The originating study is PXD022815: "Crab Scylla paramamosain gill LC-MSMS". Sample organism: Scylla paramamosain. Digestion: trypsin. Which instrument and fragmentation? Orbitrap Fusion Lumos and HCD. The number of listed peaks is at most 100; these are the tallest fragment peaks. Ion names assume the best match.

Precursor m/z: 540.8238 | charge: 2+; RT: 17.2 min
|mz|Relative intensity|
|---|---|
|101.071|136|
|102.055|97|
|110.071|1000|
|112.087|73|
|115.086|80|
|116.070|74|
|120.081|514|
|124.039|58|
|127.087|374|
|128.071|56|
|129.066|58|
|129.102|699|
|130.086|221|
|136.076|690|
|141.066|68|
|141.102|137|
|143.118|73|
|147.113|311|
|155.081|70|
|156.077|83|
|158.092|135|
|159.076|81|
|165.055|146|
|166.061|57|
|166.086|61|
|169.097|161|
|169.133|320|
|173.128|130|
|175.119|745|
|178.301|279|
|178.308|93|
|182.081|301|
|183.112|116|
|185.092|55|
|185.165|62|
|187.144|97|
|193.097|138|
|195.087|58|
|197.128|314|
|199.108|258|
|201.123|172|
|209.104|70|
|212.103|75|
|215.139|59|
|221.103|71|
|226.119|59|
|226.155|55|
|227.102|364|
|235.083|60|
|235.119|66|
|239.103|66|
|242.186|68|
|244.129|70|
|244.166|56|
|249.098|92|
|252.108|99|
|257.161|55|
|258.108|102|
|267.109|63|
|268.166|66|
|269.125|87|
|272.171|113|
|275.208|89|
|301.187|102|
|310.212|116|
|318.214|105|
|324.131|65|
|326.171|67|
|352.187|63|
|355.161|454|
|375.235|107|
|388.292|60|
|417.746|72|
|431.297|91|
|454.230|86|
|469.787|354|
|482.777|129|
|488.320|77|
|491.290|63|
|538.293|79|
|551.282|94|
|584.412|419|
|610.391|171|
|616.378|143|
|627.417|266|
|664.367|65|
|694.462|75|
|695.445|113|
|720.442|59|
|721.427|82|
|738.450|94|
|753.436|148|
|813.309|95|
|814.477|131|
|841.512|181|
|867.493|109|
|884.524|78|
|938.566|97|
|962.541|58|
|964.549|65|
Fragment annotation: 147.113: y1, 318.214: y2, 431.297: y3, 627.417: y5, 884.524: y7, 491.290: y8^2+, 197.128: b2, 326.171: b3, 454.230: b4, 551.282: b5, 129.102: y1-H2O, 130.086: y1-NH3, 301.187: y2-NH3, 610.391: y5-NH3, 738.450: y6-NH3, 867.493: y7-NH3, 964.549: y8-NH3, 482.777: y8-NH3^2+, 169.133: a2, 101.071: immonium Q, 102.055: immonium E
What it could be: {"VPEQPVIK(+43.01)K": 0.90}
Modified residues: carbamylation on K8 | Elemental formula: C49H85N13O14 | Theoretical neutral mass: 1079.6339 Da | Mass error: -0.8 ppm | Share of listed intensity explained: 24% | Bond coverage: 8 of 8 | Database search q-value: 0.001 | Neutral mass: 1079.633 Da